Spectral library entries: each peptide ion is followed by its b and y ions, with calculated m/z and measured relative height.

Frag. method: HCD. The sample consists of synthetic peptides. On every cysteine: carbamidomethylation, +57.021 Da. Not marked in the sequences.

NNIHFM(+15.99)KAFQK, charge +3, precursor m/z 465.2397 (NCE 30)
(147.113 40) (y1)
(229.093 35) (b2)
(275.171 12) (y2)
(342.177 3) (b3)
(384.707 8) (y6²⁺)
(422.240 41) (y3)
(458.241 37) (y7²⁺)
(479.236 4) (b4)
(493.277 44) (y4)
(526.771 100) (y8²⁺)
(583.313 43) (y9²⁺)
(621.372 19) (y5)
(640.334 33) (y10²⁺)
(768.407 11) (y6)
(915.476 30) (y7)

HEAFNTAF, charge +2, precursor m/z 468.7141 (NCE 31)
(166.086 100) (y1)
(237.123 20) (y2)
(267.109 41) (b2)
(338.146 39) (b3)
(485.214 71) (b4)
(599.257 67) (b5)
(700.305 53) (b6)
(771.342 15) (b7)

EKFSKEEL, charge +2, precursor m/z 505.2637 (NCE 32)
(132.102 88) (y1)
(258.145 15) (b2)
(375.195 8) (b6²⁺)
(405.213 19) (b3)
(439.716 12) (b7²⁺)
(440.742 20) (y7²⁺)
(492.245 57) (b4)
(518.282 42) (y4)
(605.314 58) (y5)
(752.383 100) (y6)
(878.425 8) (b7)
(880.477 7) (y7)

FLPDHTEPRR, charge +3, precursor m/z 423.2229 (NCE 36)
(175.119 68) (y1)
(214.640 31) (y3²⁺)
(261.160 8) (b2)
(329.685 9) (y5²⁺)
(358.213 4) (b3)
(398.215 100) (y6²⁺)
(428.273 36) (y3)
(455.728 28) (y7²⁺)
(504.254 54) (y8²⁺)
(557.315 5) (y4)
(560.797 3) (y9²⁺)
(658.363 15) (y5)

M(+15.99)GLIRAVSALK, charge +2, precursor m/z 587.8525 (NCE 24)
(260.197 6) (y2)
(318.148 2) (b3)
(331.234 2) (y3)
(418.266 4) (y4)
(422.739 2) (b8²⁺)
(458.258 4) (b9²⁺)
(514.800 2) (b10²⁺)
(587.333 100) (b5)
(744.473 1) (y7)
(757.439 3) (b7)
(844.471 2) (b8)
(857.557 1) (y8)
(915.508 15) (b9)
(1028.592 21) (b10)

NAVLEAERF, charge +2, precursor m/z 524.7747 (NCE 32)
(166.086 10) (y1)
(186.087 40) (b2)
(285.156 43) (b3)
(322.187 5) (y2)
(382.701 2) (y6²⁺)
(398.240 1) (b4)
(442.235 1) (b8²⁺)
(451.230 5) (y3)
(522.267 23) (y4)
(651.310 44) (y5)
(764.394 100) (y6)
(863.462 41) (y7)
(883.463 2) (b8)
(934.499 3) (y8)

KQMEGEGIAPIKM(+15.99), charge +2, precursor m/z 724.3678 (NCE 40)
(166.053 30) (y1)
(257.161 14) (b2)
(294.148 100) (y2)
(388.201 8) (b3)
(407.232 11) (y3)
(504.285 41) (y4)
(574.265 5) (b5)
(575.322 11) (y5)
(703.308 8) (b6)
(760.329 27) (b7)
(873.413 19) (b8)
(931.492 3) (y9)
(944.451 30) (b9)
(1154.587 5) (b11)

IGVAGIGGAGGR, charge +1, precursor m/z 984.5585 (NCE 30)
(175.119 82) (y1)
(289.162 33) (y3)
(398.240 100) (b5)
(417.220 25) (y5)
(474.242 51) (y6)
(511.324 34) (b6)
(587.326 28) (y7)
(644.347 32) (y8)
(696.404 27) (b9)
(715.385 24) (y9)

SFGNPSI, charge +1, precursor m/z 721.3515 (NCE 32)
(219.134 12) (y2)
(235.108 22) (b2)
(292.129 9) (b3)
(316.187 100) (y3)
(406.172 10) (b4)
(430.230 3) (y4)
(487.251 1) (y5)
(503.225 2) (b5)
(590.257 2) (b6)